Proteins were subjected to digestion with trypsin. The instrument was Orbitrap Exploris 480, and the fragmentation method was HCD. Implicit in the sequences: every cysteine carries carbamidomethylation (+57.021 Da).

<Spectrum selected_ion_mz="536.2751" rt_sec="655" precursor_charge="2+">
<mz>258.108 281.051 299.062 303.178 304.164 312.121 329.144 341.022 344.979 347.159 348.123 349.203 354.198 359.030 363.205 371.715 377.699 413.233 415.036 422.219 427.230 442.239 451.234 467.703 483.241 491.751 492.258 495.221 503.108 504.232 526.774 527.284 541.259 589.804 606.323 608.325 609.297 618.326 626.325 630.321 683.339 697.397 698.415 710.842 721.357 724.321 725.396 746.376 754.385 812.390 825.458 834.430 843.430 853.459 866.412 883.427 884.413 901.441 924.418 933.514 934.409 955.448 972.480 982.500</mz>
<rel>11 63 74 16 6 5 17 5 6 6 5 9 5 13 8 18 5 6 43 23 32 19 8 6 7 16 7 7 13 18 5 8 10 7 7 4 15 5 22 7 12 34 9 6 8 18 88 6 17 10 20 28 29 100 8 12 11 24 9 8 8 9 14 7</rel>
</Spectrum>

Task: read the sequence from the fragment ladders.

Precursor neutral mass is 1070.536 Da (m/z 536.2751, charge state 2+).

Take water plus a proton (19.018) as the start and read the y series from the C-terminus:
y? 347.159: +328.141 = a gap of unknown composition
y? 630.321: +283.162 = a gap of unknown composition
y? 901.441: +271.120 = a gap that may be D + R (this step gives no order)
y? 972.480: +71.039 = A
Going from the last y ion to the whole peptide (MH+): 99.06 = V

Reading from the N-terminal end, the b series starts at a proton (1.007):
b? 442.239: +441.232 = a gap of unknown composition
b? 626.325: +184.086 = a gap that may be P + S (this step gives no order)
b? 725.396: +99.071 = V
b? 853.459: +128.063 = Q
b? 982.500: +129.041 = E
Going from the last b ion to the whole peptide (MH+ minus water): 71.03 = A

So far the sequence reads VA{271.120}{184.086}VQEA, with masses in place of the unread parts.

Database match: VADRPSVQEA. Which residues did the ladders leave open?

271.120 = DR (calculated 271.128)
184.086 = PS (calculated 184.085)
Total: 1070.536 Da calculated, 1070.536 Da from the precursor.

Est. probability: 99%
Peak labels: y3 at 347.159, y6 at 630.321, y8 at 901.441, y9 at 972.480, b4 at 442.239, b6 at 626.325, b7 at 725.396, b7²⁺ at 363.205, b8 at 853.459, b8²⁺ at 427.230, b9 at 982.500, b9²⁺ at 491.751, y3-H2O at 329.144, y8-H2O at 883.427, y8-NH3 at 884.413, y9-NH3 at 955.448, b6-H2O at 608.325, b6-NH3 at 609.297, b7-H2O²⁺ at 354.198, b9-NH3²⁺ at 483.241, a8 at 825.458